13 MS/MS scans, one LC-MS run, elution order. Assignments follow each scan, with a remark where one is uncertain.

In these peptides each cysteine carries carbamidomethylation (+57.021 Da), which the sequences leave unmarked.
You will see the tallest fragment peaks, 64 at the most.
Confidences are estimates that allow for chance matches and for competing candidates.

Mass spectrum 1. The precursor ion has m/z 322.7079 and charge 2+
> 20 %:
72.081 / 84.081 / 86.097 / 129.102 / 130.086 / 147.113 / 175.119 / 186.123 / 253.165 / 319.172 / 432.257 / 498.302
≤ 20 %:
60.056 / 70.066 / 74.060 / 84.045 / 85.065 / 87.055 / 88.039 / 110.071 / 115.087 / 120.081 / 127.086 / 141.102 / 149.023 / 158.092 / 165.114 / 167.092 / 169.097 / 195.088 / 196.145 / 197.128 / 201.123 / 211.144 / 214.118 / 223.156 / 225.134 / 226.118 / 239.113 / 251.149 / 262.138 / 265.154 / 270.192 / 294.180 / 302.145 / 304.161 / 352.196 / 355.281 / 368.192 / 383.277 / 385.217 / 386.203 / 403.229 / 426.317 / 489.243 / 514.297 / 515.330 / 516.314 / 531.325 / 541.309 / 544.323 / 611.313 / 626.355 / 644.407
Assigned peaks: none
Suggested sequence: no reliable match

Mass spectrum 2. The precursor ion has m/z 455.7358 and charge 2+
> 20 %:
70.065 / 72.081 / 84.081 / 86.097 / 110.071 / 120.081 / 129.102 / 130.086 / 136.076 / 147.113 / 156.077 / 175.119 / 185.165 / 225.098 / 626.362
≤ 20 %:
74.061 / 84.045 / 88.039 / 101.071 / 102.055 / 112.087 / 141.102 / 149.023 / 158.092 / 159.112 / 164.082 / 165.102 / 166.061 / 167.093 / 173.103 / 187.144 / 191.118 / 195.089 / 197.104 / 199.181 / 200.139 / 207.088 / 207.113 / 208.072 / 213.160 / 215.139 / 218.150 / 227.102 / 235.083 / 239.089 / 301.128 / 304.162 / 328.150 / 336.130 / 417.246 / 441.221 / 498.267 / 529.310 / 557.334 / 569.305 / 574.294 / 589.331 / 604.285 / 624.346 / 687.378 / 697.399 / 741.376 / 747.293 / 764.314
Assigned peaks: none
Suggested sequence: unknown

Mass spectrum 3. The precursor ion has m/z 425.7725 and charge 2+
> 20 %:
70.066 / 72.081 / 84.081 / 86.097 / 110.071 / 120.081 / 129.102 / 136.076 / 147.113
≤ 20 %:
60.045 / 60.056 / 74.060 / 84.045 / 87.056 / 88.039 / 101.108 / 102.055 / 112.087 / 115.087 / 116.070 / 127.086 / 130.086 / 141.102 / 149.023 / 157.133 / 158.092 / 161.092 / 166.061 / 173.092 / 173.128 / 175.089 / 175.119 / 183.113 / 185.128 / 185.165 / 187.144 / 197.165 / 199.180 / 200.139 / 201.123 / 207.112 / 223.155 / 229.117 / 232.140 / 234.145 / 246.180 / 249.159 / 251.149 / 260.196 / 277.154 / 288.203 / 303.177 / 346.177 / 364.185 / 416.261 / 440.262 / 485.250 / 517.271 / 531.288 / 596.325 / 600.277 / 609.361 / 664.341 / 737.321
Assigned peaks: 147.113 is y1; 246.180 is y2; 609.361 is y5; 129.102 is y1-H2O; 130.086 is y1-NH3; 101.108 is a1; 346.177 is internal IYS-H2O; 364.185 is internal IYS; 60.045 is Imm-S; 72.081 is Imm-V; 84.081 is Imm-K-NH3; 86.097 is Imm-L/I; 136.076 is Imm-Y
Suggested sequence: KIYSIVK
Certainty: 25%

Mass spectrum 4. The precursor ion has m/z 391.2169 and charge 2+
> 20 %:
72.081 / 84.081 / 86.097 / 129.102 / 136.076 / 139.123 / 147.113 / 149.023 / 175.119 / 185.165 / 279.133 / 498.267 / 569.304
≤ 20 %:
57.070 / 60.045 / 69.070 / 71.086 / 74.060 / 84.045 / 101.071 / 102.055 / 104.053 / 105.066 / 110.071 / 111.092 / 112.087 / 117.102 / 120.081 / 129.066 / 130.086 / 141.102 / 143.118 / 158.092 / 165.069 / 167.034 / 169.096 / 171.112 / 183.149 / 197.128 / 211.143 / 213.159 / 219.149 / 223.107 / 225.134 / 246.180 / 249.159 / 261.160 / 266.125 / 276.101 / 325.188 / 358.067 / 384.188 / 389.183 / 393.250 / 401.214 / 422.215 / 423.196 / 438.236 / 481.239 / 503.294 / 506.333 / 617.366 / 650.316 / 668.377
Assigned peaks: none
Suggested sequence: unidentified

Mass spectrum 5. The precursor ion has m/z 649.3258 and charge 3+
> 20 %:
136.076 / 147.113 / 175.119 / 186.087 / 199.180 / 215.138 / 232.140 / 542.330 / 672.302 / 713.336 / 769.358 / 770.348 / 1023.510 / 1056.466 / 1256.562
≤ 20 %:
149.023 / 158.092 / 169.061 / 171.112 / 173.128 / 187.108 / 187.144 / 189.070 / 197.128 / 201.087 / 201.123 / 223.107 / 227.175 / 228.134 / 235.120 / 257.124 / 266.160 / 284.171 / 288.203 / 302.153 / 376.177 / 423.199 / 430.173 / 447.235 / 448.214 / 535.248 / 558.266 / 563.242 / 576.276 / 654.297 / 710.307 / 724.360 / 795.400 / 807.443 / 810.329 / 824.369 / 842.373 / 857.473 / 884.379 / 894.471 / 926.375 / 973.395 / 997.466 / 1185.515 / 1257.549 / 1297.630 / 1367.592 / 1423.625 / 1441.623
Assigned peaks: none
Suggested sequence: no reliable match
A peptide near this m/z would explain some peaks: MGLLDPHTSDGR [z=2] - 175.119 is y1; 189.070 is b2; 232.140 is y2; 302.153 is b3; 535.248 is y5; 672.302 is y6; 769.358 is y7; 997.466 is y9

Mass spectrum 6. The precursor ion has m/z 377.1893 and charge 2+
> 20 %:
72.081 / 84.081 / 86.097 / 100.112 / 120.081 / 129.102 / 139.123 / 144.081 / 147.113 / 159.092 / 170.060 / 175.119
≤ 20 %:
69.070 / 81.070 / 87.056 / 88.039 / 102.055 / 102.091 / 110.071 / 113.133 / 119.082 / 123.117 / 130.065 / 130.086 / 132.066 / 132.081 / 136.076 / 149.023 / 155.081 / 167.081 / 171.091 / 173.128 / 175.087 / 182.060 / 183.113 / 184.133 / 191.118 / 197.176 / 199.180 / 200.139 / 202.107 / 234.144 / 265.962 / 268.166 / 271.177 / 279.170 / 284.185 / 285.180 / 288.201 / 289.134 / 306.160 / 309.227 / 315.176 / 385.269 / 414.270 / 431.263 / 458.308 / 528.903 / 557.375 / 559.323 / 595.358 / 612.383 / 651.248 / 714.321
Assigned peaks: none
Suggested sequence: unassigned

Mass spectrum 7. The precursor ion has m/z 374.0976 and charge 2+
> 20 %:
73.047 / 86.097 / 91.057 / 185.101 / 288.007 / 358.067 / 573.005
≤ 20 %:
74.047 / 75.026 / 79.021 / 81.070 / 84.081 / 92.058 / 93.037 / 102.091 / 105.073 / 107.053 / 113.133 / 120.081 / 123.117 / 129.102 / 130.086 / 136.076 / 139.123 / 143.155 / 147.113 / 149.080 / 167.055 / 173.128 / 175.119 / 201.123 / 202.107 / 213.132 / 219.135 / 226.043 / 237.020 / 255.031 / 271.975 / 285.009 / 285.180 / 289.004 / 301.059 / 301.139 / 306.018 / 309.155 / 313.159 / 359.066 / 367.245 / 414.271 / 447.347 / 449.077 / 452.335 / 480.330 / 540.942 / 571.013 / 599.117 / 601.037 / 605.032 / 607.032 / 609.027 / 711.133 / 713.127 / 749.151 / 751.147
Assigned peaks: none
Suggested sequence: unidentified

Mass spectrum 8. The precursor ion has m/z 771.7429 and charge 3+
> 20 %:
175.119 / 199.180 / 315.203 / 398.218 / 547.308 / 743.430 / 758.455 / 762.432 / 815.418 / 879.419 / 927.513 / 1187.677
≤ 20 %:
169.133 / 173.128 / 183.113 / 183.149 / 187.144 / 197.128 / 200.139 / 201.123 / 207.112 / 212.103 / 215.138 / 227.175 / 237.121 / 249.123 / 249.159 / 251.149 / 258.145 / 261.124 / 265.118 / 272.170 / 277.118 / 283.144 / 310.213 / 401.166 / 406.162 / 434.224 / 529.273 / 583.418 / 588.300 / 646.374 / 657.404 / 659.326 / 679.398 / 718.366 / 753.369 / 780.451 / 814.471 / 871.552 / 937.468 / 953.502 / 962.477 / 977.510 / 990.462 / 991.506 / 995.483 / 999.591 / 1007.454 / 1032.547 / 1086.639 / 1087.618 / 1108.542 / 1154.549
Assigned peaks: 175.119 is y1; 657.404 is y7; 758.455 is y8; 999.591 is y11; 1086.639 is y12; 1187.677 is y13; 529.273 is b4; 995.483 is b8-H2O; 1108.542 is b9-H2O
Suggested sequence: RKEDPWNSITSGAITGAALAVR
Certainty: 90%
Formula: C100H165N31O32
Theoretical neutral mass: 2312.2237 Da
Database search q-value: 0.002
Taxon: Schistosoma mansoni

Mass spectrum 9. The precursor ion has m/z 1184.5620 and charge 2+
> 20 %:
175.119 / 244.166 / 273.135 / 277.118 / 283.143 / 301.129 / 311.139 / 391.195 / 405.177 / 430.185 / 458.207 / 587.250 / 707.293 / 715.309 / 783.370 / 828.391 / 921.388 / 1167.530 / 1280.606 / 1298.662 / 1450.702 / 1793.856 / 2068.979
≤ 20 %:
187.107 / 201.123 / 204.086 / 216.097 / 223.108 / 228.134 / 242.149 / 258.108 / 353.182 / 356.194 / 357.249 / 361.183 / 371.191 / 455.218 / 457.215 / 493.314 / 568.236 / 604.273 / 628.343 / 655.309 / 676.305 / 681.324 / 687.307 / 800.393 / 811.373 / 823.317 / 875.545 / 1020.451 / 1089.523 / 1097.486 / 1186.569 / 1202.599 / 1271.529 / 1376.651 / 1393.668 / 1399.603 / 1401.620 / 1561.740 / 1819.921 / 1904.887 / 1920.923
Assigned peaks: none
Suggested sequence: unassigned

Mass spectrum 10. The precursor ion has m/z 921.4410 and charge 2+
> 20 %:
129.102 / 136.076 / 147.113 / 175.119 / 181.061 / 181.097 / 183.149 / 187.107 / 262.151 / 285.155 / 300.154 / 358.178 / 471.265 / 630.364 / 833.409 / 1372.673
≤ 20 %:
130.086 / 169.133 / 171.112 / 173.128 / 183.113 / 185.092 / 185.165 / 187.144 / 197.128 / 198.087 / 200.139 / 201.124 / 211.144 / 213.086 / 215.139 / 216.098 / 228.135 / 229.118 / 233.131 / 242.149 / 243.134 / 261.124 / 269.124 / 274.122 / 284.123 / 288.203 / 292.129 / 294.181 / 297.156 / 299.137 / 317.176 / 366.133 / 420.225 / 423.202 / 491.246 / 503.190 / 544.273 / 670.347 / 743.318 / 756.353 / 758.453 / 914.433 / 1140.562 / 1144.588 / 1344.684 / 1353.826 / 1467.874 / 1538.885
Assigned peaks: none
Suggested sequence: unidentified

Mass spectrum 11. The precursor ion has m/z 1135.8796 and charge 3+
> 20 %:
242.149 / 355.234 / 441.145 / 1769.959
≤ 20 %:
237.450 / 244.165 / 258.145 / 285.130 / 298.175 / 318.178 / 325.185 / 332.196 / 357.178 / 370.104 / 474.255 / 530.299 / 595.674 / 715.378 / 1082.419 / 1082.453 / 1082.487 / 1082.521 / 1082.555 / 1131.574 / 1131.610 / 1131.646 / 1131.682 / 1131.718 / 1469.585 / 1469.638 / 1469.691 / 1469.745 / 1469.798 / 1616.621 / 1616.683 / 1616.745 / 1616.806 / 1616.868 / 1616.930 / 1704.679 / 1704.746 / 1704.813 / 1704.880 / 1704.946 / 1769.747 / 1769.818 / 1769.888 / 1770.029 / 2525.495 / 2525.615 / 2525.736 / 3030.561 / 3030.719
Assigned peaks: none
Suggested sequence: no peptide assigned

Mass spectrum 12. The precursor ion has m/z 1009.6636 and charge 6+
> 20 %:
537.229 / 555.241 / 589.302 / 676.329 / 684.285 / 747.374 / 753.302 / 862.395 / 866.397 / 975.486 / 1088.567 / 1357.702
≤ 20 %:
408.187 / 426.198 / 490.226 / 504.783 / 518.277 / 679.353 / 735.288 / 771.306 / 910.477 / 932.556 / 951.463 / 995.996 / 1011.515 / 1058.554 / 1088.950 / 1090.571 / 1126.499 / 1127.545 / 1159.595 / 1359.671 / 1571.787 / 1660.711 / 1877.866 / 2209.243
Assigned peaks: none
Suggested sequence: unknown

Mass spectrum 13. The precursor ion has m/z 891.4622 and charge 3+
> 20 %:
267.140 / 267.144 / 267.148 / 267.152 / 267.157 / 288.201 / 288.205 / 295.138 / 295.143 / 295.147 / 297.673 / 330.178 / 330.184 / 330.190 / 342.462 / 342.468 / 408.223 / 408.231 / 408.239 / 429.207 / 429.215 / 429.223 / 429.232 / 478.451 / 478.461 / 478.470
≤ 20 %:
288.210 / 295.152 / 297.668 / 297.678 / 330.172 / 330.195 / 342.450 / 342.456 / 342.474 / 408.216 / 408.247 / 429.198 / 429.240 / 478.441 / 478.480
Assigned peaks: none
Suggested sequence: no peptide assigned

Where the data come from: The biological source of the sample is Schistosoma mansoni. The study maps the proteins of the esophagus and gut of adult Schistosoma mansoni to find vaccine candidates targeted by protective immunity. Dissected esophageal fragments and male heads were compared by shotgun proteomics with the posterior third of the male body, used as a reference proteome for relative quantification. Sample details: material: male head; time: adult, 45 days after mouse infection; sex: male. The protease here was trypsin.